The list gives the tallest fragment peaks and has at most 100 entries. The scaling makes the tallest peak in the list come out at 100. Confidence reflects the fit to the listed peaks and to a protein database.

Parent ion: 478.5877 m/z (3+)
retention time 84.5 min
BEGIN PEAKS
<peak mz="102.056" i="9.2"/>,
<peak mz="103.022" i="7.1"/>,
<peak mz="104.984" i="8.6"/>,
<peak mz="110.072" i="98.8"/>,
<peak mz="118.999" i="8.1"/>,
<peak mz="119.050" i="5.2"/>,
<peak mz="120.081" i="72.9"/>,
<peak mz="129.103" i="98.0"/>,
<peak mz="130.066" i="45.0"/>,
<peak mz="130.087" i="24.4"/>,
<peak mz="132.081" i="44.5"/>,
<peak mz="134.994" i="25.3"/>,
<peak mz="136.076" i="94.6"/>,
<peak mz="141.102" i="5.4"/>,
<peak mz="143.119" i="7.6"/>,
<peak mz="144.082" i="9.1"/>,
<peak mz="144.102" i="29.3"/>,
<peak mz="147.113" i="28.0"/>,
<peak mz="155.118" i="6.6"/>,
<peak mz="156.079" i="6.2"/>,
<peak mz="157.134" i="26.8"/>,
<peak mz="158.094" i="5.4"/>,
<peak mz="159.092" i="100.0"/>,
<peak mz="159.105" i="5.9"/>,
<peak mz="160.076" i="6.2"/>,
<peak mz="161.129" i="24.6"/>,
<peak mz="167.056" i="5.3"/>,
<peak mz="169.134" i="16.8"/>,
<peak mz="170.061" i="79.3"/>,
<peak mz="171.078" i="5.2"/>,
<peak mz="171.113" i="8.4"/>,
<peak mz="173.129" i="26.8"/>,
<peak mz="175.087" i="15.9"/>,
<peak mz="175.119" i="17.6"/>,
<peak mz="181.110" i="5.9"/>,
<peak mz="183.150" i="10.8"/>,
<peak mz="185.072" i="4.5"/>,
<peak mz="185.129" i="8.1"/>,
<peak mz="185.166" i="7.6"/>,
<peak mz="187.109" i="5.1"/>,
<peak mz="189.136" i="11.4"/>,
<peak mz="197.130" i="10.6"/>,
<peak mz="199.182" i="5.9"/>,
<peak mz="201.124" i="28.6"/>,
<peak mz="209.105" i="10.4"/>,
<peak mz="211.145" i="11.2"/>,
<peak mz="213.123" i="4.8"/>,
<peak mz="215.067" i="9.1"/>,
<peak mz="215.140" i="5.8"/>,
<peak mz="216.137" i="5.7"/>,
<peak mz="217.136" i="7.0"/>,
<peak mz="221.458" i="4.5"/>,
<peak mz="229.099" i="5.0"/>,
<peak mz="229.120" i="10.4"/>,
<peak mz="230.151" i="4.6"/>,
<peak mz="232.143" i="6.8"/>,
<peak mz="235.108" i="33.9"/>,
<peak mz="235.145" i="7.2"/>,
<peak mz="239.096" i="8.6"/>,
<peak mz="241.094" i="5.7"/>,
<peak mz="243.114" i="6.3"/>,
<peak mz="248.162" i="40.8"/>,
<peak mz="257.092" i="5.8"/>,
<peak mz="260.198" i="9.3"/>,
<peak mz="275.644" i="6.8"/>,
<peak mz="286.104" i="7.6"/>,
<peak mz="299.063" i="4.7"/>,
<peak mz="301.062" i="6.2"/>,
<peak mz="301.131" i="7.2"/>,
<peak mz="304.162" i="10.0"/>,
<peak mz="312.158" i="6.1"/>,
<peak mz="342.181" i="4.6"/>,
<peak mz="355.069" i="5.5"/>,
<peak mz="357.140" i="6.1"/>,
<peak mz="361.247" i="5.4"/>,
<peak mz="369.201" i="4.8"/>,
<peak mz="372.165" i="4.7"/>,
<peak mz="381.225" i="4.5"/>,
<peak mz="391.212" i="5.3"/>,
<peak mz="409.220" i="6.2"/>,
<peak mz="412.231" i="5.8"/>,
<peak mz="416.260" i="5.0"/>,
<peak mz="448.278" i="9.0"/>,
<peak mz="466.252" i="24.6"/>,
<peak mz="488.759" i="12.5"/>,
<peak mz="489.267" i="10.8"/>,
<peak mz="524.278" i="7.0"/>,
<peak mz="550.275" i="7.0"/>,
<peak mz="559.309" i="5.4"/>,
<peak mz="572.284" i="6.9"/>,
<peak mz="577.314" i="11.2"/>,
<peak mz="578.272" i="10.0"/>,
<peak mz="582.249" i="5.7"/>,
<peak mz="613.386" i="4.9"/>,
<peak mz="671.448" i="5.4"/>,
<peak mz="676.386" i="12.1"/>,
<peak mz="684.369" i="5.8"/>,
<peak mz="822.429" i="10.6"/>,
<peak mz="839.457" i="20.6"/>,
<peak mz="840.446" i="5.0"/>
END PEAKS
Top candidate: unknown
Observed mass: 1432.741 Da

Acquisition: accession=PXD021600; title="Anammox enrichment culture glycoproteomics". Species in the dataset: Candidatus Kuenenia stuttgartensis and Candidatus Brocadia sapporoensis. Recorded for this sample: material: enrichment culture biomass. Peptides were generated by digestion with trypsin. Fragment spectra were generated by HCD and measured on Q Exactive.